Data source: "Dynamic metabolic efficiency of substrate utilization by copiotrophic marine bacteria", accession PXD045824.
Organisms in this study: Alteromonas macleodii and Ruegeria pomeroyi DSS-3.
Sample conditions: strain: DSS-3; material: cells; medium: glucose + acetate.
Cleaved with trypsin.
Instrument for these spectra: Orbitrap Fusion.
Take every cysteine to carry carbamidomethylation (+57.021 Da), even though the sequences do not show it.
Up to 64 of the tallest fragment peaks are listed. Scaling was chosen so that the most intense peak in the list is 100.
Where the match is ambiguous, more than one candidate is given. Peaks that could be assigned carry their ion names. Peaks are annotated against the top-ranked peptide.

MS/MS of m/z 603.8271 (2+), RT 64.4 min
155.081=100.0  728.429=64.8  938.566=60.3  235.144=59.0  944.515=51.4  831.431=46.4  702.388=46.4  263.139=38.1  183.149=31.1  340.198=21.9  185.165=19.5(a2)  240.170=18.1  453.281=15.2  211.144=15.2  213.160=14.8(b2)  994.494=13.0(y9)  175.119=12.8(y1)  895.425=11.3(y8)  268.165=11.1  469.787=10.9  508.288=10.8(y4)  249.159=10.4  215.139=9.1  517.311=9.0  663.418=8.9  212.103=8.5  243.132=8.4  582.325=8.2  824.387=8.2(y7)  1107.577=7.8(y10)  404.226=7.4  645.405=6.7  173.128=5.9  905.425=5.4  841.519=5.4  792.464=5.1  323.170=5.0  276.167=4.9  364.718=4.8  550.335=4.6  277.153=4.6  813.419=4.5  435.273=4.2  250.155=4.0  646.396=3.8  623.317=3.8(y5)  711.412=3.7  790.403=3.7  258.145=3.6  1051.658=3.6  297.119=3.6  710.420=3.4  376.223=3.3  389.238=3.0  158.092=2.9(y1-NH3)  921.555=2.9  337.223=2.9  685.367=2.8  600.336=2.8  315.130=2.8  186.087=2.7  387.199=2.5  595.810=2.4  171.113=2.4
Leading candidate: VIVASNDGYLR
Confidence: highly likely, 90%
Formula: C53H87N15O17
Mass error: -0.7 ppm
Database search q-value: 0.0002
Species: Ruegeria pomeroyi
Neutral mass: 1205.640 Da
Residues whose order the peaks leave open: S5-N6, G8-L10
Probably mixed in: VYLEGQLQTR (2+, m/z 603.83): b2 263.139, y2 276.167, b3 376.223, y3 404.226, y4 517.311, y6 702.388, y7 831.431, y8 944.515